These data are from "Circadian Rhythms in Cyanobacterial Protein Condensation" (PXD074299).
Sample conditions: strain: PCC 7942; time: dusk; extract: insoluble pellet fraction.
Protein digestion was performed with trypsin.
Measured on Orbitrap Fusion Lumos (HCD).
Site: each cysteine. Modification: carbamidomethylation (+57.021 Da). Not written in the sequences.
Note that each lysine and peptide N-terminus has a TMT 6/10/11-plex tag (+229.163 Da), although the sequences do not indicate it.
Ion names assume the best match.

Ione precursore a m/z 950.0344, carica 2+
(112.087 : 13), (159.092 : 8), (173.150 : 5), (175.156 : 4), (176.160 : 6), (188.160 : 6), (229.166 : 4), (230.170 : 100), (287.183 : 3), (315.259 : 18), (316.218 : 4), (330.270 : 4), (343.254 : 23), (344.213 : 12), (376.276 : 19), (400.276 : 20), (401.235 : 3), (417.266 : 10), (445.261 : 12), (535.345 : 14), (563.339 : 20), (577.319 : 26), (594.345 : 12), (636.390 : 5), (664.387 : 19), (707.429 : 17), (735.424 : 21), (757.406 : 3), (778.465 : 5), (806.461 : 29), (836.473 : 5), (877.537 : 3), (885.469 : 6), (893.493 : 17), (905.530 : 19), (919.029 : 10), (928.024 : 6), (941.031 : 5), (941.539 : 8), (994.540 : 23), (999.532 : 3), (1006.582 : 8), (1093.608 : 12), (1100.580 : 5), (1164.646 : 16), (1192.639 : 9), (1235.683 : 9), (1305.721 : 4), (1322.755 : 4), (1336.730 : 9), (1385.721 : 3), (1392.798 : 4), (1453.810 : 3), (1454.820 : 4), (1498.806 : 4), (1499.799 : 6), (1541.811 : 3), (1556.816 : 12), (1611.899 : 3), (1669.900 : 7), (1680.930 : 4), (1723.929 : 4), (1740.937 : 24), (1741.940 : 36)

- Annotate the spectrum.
  376.276 (y1), 594.345 (y2), 707.429 (y3), 836.473 (y4), 893.493 (y5), 994.540 (y6), 1093.608 (y7), 1164.646 (y8), 1235.683 (y9), 1336.730 (y10), 1499.799 (y11), 1556.816 (y12), 343.254 (b1), 400.276 (b2), 563.339 (b3), 664.387 (b4), 735.424 (b5), 806.461 (b6), 905.530 (b7), 1006.582 (b8), 1192.639 (b10), 1305.721 (b11), 577.319 (y2-NH3), 315.259 (a1), 535.345 (a3), 636.390 (a4), 778.465 (a6), 877.537 (a7), 941.031 (p-H2O 2+), 159.092 (imm W), 230.170 (whole tag), 941.539 (p-H2O 2+ isotope)

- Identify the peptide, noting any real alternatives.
  LGYTAAVTGELW(+31.99)K (probable, 90%)

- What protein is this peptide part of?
  Nitrate/nitrite binding protein NrtA (nrtA, P38043), residues 251 to 263.

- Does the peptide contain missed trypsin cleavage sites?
  None.

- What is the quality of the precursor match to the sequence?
  The theoretical m/z is 950.0350, which gives an error of -0.7 ppm.

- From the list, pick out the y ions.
  y1, y2, y3, y4, y5, y6, y7, y8, y9, y10, y11 and y12.